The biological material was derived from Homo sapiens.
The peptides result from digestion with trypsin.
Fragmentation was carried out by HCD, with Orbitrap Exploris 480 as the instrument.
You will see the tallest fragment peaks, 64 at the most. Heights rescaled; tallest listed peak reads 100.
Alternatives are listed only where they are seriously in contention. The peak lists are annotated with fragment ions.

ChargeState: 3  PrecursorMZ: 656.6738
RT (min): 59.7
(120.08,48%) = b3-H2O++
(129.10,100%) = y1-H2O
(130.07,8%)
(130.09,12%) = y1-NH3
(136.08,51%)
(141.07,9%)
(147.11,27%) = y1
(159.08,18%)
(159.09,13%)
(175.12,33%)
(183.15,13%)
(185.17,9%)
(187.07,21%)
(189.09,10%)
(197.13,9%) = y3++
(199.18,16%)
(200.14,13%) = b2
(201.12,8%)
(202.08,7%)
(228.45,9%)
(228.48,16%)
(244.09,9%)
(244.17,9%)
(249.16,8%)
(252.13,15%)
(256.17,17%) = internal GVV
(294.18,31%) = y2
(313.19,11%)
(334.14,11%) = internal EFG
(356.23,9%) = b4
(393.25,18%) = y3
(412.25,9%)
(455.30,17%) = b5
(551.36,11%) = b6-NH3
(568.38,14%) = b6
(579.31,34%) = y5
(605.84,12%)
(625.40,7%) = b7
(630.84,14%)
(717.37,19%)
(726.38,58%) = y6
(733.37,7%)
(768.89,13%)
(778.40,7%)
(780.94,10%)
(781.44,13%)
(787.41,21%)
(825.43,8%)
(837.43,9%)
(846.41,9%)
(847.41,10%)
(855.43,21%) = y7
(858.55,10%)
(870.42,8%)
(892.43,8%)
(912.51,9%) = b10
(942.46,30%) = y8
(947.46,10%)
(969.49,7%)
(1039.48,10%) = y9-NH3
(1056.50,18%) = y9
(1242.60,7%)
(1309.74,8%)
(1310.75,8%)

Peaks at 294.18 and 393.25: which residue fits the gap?
Subtraction gives 99.07, which matches the residue mass of valine (V) (99.07).

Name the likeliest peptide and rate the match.
AKGVVIGTGENSEFGEVFK (99%)

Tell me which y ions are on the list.
y1, y2, y3, y5, y6, y7, y8 and y9.